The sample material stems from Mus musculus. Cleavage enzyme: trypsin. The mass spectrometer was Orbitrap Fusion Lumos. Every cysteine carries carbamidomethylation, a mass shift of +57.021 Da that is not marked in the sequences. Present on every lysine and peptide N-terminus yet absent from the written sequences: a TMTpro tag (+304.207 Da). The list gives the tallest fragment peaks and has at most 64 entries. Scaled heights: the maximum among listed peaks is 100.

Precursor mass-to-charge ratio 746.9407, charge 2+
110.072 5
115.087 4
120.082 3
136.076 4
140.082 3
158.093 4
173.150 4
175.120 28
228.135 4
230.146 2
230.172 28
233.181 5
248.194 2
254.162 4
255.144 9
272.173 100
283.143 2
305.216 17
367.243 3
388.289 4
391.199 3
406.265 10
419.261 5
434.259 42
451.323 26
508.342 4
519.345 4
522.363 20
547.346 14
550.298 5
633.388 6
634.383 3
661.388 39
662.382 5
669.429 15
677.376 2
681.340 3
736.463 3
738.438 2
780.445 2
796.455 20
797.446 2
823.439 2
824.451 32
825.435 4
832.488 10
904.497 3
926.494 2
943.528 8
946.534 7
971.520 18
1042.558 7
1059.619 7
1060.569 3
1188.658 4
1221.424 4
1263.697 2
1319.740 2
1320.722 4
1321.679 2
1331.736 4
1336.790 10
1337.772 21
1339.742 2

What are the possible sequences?
- ELNYFAK: confident, 99%

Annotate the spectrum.
- 120.082: immonium F
- 136.076: immonium Y
- 228.135: int. LN
- 305.216: whole tag
- 391.199: int. LNY
- 406.265: a1
- 434.259: b1
- 451.323: y1
- 519.345: a2
- 522.363: y2
- 547.346: b2
- 633.388: a3
- 661.388: b3
- 669.429: y3
- 796.455: a4
- 824.451: b4
- 832.488: y4
- 943.528: a5
- 946.534: y5
- 971.520: b5
- 1042.558: b6
- 1059.619: y6